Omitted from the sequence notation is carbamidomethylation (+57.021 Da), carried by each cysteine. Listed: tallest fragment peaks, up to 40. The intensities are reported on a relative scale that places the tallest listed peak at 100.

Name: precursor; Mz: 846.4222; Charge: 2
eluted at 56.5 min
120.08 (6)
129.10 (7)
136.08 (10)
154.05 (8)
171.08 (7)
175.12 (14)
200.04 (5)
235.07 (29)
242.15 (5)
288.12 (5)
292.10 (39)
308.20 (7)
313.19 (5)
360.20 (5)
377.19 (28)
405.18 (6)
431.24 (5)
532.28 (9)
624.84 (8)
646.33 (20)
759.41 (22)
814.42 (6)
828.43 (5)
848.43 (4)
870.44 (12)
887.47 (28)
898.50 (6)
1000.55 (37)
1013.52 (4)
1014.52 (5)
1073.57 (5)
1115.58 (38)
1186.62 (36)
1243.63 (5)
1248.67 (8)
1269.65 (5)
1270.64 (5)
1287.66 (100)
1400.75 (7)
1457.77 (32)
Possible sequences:
1) SM(ox)GITADLQLNTANAR | 99%
Modifications: oxidation on M2
Molecular formula: C68H118N22O26S
Calculated mass: 1690.8308 Da
Share of listed intensity explained: 83%
Bond coverage: 13 of 15
Protein match: Sucrase-isomaltase, intestinal (SI, P14410)
Position in protein: 992-1007
Precursor neutral mass: 1690.830 Da
Assigned peaks:
171.08,b2-CH4SO
175.12,y1
235.07,b2
242.15,int. LQ
288.12,int. TAD
292.10,b3
360.20,y3
377.19,a4
405.18,b4
431.24,y4
532.28,y5
646.33,y6
759.41,y7
814.42,precursor-CH4SO++
870.44,y8-NH3
887.47,y8
1000.55,y9
1115.58,y10
1186.62,y11
1269.65,y12-H2O
1270.64,y12-NH3
1287.66,y12
1400.75,y13
1457.77,y14

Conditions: The specimen is from Homo sapiens. The sample: clinical group: histologically normal; time: fetal; material: gut; extract: basic reversed-phase peptide fractionation; method: basic reversed-phase fractionation, LTQ Orbitrap Elite; fraction: 12. Method used for fragmentation: HCD.